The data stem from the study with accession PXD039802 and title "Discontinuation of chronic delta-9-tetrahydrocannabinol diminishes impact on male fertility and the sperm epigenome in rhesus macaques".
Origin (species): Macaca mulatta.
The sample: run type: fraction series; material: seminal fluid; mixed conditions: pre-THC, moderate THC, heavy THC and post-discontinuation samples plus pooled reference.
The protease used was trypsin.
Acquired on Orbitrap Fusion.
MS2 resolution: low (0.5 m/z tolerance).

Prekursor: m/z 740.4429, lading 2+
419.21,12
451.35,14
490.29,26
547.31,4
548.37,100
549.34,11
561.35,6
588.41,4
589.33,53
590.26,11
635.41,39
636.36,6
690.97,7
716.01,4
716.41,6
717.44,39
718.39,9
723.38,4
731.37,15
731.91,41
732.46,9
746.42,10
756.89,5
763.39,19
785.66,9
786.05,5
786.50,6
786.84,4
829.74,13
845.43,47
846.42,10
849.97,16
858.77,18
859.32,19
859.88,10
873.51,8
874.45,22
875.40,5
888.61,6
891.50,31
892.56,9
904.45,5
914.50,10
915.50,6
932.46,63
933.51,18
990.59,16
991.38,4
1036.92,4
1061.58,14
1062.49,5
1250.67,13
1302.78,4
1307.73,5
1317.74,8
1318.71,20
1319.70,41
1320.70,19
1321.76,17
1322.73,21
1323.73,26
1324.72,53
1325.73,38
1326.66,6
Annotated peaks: y1 451.35, y2 548.37, y3 635.41, y4 763.39, y5 891.50, y6 990.59, y7 1061.58, b1 419.21, b2 490.29, b3 589.33, b4 717.44, b5 845.43, b6 932.46, y4-NH3 746.42, y5-H2O 873.51, y5-NH3 874.45, b6-H2O 914.50, a3 561.35, a6 904.45, parent-H2O++ 731.91, y2 isotope 549.34, b3 isotope 590.26, y3 isotope 636.36, b4 isotope 718.39, b5 isotope 846.42, y5-NH3 isotope 875.40, y5 isotope 892.56, b6 isotope 933.51, y7 isotope 1062.49
Best hit: (tmtpro)-NAVQQSPK(tmtpro)
Chance of being right: 0.99
Molecular formula: C52[13C]14H112N14[15N]4O19; Theoretical neutral mass: 1478.8702 Da; Precursor mass error: +0.7 ppm; Bond coverage: 7 of 7; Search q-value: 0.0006